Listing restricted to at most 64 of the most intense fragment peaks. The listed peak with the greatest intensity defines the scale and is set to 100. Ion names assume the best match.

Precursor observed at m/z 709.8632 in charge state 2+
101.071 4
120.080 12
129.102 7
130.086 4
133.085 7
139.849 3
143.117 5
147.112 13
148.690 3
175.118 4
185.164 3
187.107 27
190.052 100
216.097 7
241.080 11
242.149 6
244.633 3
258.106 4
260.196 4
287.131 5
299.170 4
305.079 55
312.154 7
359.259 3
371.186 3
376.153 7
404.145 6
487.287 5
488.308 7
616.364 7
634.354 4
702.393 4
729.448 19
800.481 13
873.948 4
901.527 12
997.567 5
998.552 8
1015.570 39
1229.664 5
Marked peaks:
m/z 147.11: y1+ +K
m/z 260.20: y2+ +L
m/z 800.48: y7+
m/z 1229.66: y11+
m/z 190.05: b1+ +[Acetyl]-M[Oxidation]
m/z 129.10: y1-H2O+
m/z 130.09: y1-NH3+
Putative peptide: [Acetyl]-M[Oxidation]ADDKDSLPKLK
Probability: 90%
Calculated mass: 1417.7123 Da | Cleavages seen: 4 of 11 | Order not fixed by the main ion series: A2-K5, D6-K10

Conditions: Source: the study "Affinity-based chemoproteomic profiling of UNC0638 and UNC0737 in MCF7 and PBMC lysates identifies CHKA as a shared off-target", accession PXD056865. This sample is of Homo sapiens origin. Sample conditions: strain: peripheral blood mononuclear cells; material: whole cell lysate; extract: affinity pull-down on immobilised UNC0965 (biotinylated UNC0638). Digestion was done with trypsin. The experiment used Q Exactive as its mass spectrometer. Fragments with a clear isotope pattern were recalculated as singly charged ions.